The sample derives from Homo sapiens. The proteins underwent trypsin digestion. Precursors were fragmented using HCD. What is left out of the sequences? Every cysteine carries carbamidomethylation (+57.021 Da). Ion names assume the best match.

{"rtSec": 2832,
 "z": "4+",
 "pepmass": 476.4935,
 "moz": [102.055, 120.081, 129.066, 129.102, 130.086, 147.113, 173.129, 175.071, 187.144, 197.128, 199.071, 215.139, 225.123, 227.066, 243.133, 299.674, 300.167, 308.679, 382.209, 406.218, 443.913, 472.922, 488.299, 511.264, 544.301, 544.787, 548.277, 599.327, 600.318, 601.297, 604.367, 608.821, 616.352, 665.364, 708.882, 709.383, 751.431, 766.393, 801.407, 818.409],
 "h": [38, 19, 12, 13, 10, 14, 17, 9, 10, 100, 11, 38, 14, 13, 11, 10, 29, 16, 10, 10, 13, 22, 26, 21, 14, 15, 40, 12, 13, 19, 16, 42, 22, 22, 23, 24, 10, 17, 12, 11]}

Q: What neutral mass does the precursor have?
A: The neutral mass is 1901.945 Da, from (m/z − 1.00728) × 4.

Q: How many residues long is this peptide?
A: Peptide length = 16 residues.

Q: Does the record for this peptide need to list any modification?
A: No, none.

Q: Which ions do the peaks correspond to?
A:
- y1 +K, 147.113
- y5, 616.352
- y5++, 308.679
- y7 +SD, 818.409
- y9++ +RI, 544.301
- y10++ +E, 608.821
- y10+++, 406.218
- y11++ +L, 665.364
- y11+++, 443.913
- y12++ +S, 708.882
- y12+++, 472.922
- y13++ +D, 766.393
- y13+++, 511.264
- b2 +EL, 243.133
- y1-H2O, 129.102
- y1-NH3, 130.086
- y5-NH3, 599.327
- y5-NH3++, 300.167
- b2-H2O, 225.123
- a1, 102.055
- a2, 215.139
- y12++ isotope, 709.383

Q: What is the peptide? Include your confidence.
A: ELEDSLERISDQGQRK (prob. 0.99)

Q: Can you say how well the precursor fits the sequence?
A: The calculated m/z equals 476.4933; accordingly, the error equals +0.3 ppm.

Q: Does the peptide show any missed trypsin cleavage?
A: After R8 and R15; 2 in total.

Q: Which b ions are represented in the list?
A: b2.